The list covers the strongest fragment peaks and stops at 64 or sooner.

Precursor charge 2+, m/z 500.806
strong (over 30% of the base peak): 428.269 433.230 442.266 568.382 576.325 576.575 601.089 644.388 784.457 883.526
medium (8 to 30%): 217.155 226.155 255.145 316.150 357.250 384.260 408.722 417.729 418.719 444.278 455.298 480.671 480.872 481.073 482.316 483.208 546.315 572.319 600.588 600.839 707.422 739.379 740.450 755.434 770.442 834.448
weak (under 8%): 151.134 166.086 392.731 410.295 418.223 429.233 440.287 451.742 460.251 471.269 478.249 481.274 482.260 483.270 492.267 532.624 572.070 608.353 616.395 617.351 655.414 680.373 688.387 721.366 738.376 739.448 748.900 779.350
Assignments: 217.155 [y2 +VV], 433.230 [y4 +SE], 546.315 [y5 +I], 617.351 [y6 +A], 688.387 [y7 +A], 384.260 [b4], 455.298 [b5 +A], 568.382 [b6 +I], 655.414 [b7 +S], 784.457 [b8 +E], 392.731 [b8²⁺], 883.526 [b9 +V], 442.266 [b9²⁺], 316.150 [internal SEV], 429.233 [internal ISEV]
Call: KLAAAISEVV
Estimated probability: 99%
PTMs: none | Calculated mass: 999.5964 Da | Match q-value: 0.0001 | Source protein: Calpastatin (CAST, P20810) | Protein's organism: Homo sapiens | Stretches of unproven order: K1-A3

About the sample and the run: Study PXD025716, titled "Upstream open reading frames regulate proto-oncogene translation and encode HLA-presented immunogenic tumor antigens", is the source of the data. The specimen is from Homo sapiens. Recorded for this sample: material: CD34-enriched hematopoietic progenitor cells from mobilized blood; clinical group: benign (no hematological malignancy); extract: HLA class I peptides (W6/32 immunoaffinity); method: nano-LC-MS/MS, Orbitrap Fusion Lumos, CID, positive. The experiment did not involve protease digestion of the sample. Fragmentation | CID.